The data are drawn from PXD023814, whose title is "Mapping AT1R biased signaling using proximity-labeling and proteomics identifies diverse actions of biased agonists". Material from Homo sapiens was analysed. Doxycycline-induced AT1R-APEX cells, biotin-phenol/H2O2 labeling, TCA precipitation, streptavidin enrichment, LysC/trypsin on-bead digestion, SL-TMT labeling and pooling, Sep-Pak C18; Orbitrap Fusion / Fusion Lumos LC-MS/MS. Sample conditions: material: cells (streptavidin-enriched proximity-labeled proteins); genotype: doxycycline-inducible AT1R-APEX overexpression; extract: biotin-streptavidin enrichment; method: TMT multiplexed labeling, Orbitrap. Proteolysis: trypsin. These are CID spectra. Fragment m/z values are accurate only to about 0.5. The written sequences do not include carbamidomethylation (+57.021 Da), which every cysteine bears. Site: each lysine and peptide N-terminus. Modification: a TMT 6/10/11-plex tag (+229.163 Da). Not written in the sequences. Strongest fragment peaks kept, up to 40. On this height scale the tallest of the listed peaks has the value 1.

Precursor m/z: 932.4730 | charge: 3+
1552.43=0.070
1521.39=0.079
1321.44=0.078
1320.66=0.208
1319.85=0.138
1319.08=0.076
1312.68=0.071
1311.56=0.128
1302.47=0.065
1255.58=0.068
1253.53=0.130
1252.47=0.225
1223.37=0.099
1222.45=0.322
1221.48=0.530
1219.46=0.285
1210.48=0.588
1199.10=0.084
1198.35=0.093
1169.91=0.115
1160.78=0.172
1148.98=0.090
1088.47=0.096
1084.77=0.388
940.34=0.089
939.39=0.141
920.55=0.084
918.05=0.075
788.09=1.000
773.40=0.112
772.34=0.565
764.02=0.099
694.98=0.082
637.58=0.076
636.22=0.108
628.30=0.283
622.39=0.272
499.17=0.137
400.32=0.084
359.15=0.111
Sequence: unknown
Measured neutral mass: 2794.397 Da